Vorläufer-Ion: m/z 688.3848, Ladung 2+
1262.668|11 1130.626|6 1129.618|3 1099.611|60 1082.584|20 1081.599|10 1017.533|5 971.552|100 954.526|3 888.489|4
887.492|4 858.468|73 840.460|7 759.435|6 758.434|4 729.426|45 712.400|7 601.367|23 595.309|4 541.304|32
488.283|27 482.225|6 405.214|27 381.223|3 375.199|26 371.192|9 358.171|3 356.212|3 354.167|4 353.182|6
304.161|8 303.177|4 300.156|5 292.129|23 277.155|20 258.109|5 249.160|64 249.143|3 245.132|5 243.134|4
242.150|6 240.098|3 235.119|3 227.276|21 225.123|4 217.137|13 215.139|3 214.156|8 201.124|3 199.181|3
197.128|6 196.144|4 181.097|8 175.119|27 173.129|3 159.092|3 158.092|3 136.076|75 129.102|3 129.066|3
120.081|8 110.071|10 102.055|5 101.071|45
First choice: LYQLEQLLAER (very high, 99%)
Elemental formula: C62H102N16O19
Calculated mass: 1374.7507 Da
Precursor mass error: +3.1 ppm
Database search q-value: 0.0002
Precursor neutral mass: 1374.755 Da
Peptide ends: one end was not made by the enzyme
Fragment annotation: 101.07 -> imm. Q; 102.06 -> imm. E; 136.08 -> imm. Y; 158.09 -> y1-NH3; 175.12 -> y1; 214.16 -> int(QL-CO); 215.14 -> int(LE-CO); 225.12 -> int(LE-H2O); 240.10 -> int(EQ-H2O); 242.15 -> int(QL); 243.13 -> int(LE); 249.16 -> a2; 258.11 -> int(EQ); 277.16 -> b2; 292.13 -> int(YQ); 304.16 -> y2; 353.18 -> int(QLE-H2O); 356.21 -> y6-H2O++; 358.17 -> y3-NH3; 371.19 -> int(QLE); 375.20 -> y3; 405.21 -> b3; 488.28 -> y4; 541.30 -> y9-H2O++; 601.37 -> y5; 712.40 -> y6-NH3; 729.43 -> y6; 840.46 -> y7-H2O; 858.47 -> y7; 888.49 -> b7; 954.53 -> y8-NH3; 971.55 -> y8; 1081.60 -> y9-H2O; 1082.58 -> y9-NH3; 1099.61 -> y9; 1262.67 -> y10

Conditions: Protein cleavage by trypsin. The data were collected using HCD fragmentation.